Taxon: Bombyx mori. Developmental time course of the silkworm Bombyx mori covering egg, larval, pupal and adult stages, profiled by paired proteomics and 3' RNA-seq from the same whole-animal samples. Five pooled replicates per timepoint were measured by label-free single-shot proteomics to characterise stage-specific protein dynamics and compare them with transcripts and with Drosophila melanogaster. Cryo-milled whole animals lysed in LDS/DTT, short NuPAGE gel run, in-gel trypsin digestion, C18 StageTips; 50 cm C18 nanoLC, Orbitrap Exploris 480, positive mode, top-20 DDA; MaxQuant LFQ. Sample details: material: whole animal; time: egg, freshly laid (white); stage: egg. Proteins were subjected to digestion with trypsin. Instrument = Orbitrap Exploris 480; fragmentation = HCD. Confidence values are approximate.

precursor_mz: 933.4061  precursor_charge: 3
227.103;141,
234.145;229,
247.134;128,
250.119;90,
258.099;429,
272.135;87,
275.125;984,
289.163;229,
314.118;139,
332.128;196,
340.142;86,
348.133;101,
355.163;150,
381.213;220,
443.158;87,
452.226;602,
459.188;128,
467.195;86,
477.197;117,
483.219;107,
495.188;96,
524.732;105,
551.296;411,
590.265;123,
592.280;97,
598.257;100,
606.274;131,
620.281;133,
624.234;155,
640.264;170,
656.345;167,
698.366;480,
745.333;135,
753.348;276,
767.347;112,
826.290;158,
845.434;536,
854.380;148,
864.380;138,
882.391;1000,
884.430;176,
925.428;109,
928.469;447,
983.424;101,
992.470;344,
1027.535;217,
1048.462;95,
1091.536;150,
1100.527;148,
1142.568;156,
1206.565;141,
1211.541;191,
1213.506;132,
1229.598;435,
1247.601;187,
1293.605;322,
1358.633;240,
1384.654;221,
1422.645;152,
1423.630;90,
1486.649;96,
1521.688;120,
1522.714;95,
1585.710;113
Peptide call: HHW[+31.9898]YLEPSMYESDVM[+15.9949]FFVYNR (leaning); else HHWYLEPSM[+31.9898]YESDVM[+15.9949]FFVYNR (doubtful)
Peak assignments for the leading candidate:
| m/z | ion |
|---|---|
| 289.163 | y2 |
| 452.226 | y3 |
| 551.296 | y4 |
| 698.366 | y5 |
| 845.434 | y6 |
| 992.470 | y7 |
| 1091.536 | y8 |
| 1206.565 | y9 |
| 1293.605 | y10 |
| 1422.645 | y11 |
| 1585.710 | y12 |
| 275.125 | b2 |
| 1213.506 | b9 |
| 272.135 | y2-NH3 |
| 928.469 | y7-CH4SO |
| 1027.535 | y8-CH4SO |
| 1142.568 | y9-CH4SO |
| 1229.598 | y10-CH4SO |
| 598.257 | b9-H2O++ |
| 247.134 | a2 |